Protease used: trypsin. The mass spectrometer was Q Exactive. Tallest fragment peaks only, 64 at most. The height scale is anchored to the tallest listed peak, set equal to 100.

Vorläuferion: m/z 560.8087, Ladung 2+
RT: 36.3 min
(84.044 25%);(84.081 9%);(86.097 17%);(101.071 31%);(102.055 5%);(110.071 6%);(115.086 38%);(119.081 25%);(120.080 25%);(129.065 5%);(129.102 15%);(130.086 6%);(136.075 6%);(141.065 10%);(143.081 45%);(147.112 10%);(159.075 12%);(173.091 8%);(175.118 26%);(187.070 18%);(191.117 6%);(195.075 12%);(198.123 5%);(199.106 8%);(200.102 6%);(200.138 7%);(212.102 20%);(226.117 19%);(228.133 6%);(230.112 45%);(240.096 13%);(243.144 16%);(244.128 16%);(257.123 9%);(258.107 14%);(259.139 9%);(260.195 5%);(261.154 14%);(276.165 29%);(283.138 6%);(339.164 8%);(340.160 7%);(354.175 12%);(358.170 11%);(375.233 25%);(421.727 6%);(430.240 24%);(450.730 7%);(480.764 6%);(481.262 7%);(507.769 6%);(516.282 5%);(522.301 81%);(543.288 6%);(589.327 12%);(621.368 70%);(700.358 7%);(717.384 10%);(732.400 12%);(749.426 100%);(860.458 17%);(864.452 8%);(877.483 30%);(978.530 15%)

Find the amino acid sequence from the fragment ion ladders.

Precursor (2+) at m/z 560.8087: neutral mass 1119.603 Da.

We read the y series from the C-terminus, starting from water plus a proton (19.018):
y1 175.118: +156.100 = R
y2 276.165: +101.047 = T
y3 375.233: +99.068 = V
y4 522.301: +147.068 = F
y5 621.368: +99.067 = V
y6 749.426: +128.058 = Q
y7 877.483: +128.057 = Q
y8 978.530: +101.047 = T
What remains between the final y ion and the whole peptide (MH+)? 142.08 = possibly A + A

b series, read from the N-terminus, starting from a proton (1.007):
b2 143.081: +142.074 = possibly A + A
b3 244.128: +101.047 = T

Reading, N- to C-terminus: <gap 142.074>TQQVFVTR (unresolved stretches are given as masses).

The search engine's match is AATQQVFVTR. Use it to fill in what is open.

The gap of 142.074 is AA, calculated 142.074.
The peptide's calculated mass is 1119.604 Da.

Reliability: 99%
Annotation: 84.04: immonium Q-NH3; 101.07: immonium Q; 115.09: a2; 120.08: immonium F; 143.08: b2; 173.09: AT internal; 175.12: y1; 200.14: QV-CO internal; 212.10: TQ-H2O internal; 226.12: b3-H2O; 228.13: QV internal; 230.11: TQ internal; 244.13: b3; 257.12: QQ internal; 259.14: y2-NH3; 276.17: y2; 340.16: TQQ-H2O internal; 354.18: b4-H2O; 358.17: TQQ internal; 375.23: y3; 430.24: y7-H2O 2+; 480.76: y8-H2O 2+; 481.26: y8-H2O 2+ isotope; 516.28: y9-H2O 2+; 522.30: y4; 621.37: y5; 732.40: y6-NH3; 749.43: y6; 860.46: y7-NH3; 877.48: y7; 978.53: y8